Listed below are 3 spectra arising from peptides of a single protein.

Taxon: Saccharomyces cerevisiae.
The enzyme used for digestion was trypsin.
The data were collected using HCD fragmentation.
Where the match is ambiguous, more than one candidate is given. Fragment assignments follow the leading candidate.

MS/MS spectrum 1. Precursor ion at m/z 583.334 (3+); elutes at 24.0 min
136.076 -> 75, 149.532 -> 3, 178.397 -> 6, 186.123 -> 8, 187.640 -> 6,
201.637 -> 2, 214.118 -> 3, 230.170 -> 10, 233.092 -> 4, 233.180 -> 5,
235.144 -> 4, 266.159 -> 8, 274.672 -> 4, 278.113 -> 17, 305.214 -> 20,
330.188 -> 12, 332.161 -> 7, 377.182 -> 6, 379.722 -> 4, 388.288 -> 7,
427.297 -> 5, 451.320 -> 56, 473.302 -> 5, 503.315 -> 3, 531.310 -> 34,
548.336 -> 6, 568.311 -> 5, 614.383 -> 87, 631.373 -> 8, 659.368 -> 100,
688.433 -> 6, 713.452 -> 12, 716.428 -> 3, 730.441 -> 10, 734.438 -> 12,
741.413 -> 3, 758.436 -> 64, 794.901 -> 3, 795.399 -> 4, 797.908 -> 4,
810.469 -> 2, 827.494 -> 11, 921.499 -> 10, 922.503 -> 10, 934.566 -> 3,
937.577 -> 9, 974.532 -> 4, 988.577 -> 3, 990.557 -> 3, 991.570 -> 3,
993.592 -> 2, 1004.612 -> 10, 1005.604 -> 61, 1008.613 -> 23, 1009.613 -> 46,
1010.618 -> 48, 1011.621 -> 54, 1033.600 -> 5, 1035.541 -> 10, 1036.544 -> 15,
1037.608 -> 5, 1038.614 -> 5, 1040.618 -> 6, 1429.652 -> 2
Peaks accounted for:
136.076	Y immonium
186.123	internal NV-CO
214.118	internal NV
278.113	internal YN
305.214	intact tag
377.182	internal VYN
451.320	y1
503.315	a2
531.310	b2
614.383	y2
631.373	a3
659.368	b3
713.452	y3
730.441	a4
741.413	b4-NH3
758.436	b4
810.469	y4-NH3
827.494	y4
921.499	b5
922.503	b5 isotope
990.557	y5
1035.541	b6
Top hit: (+304.21)-PEQVYNVYK(+304.21)
Confidence: secure, 99%
Also possible: none found

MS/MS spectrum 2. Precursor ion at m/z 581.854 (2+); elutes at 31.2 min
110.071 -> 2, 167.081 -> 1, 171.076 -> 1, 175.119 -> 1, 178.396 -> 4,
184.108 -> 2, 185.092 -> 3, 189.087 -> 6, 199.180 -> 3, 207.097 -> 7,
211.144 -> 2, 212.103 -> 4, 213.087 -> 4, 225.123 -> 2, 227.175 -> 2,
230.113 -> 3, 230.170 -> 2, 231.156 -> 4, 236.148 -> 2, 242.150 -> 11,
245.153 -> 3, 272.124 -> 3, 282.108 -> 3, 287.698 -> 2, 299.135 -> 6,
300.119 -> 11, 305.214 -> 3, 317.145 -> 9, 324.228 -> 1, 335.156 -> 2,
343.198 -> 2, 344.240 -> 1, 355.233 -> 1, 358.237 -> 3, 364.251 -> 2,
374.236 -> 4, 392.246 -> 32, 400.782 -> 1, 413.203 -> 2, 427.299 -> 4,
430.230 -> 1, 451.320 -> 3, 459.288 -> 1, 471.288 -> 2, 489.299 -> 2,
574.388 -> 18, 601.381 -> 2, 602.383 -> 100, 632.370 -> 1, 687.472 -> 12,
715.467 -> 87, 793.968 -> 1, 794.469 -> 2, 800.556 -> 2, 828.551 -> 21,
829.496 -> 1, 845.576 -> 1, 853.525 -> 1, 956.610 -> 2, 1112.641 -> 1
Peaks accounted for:
189.087	y2-H2O
199.180	internal II-CO
207.097	y2
211.144	internal PI
212.103	internal QT-H2O
227.175	internal II
230.113	internal QT
242.150	internal LQ
305.214	intact tag
317.145	y3-H2O
324.228	internal PII
335.156	y3
343.198	internal LQT
355.233	internal ILQ
364.251	a1
392.246	b1
430.230	y4-H2O
471.288	b2-H2O
489.299	b2
574.388	a3
602.383	b3
687.472	a4
715.467	b4
800.556	a5
828.551	b5
956.610	b6
Top hit: (+304.21)-SPIILQTS
Confidence: secure, 99%
Also possible: none found

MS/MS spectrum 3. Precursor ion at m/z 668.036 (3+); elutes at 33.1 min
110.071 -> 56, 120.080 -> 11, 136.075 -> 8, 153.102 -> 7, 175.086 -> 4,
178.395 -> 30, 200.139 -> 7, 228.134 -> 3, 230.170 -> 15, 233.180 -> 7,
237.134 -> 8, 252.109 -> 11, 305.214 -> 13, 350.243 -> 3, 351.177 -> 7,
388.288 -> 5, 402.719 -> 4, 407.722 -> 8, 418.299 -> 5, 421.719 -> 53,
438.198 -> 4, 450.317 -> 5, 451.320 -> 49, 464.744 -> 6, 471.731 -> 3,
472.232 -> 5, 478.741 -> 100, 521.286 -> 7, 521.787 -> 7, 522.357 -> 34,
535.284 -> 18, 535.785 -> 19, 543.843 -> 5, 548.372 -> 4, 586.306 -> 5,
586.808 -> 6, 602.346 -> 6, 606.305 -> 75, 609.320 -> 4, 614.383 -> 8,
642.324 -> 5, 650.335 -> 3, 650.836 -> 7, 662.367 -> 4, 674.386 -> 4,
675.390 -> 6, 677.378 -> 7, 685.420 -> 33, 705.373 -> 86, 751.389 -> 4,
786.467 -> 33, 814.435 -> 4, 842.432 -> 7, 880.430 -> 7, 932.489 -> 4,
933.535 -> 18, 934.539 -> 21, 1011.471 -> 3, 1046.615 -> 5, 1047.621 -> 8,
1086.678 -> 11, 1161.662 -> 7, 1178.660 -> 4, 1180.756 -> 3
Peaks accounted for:
110.071	H immonium
120.080	F immonium
136.075	Y immonium
200.139	internal NL-CO
228.134	internal NL
237.134	internal VH
252.109	internal HN
305.214	intact tag
351.177	internal VHN
421.719	b5 2+
451.320	y1
478.741	b6 2+
522.357	y2
535.284	b7 2+
535.785	b7 2+ isotope
606.305	b3
650.335	b9-H2O 2+
677.378	a4
685.420	y3
705.373	b4
786.467	y4
814.435	a5
842.432	b5
933.535	y5
1046.615	y6
Top hit: (+304.21)-GEDVHNLFTYAK(+304.21)
Confidence: secure, 99%
Also possible: none found

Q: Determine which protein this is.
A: Fructose-bisphosphate aldolase (FBA1, P14540).

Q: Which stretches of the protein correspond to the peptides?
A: GEDVHNLFTYAK (16-27), SPIILQTS (56-63), PEQVYNVYK (200-208).

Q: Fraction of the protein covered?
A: A total of 29 of 359 residues (8%).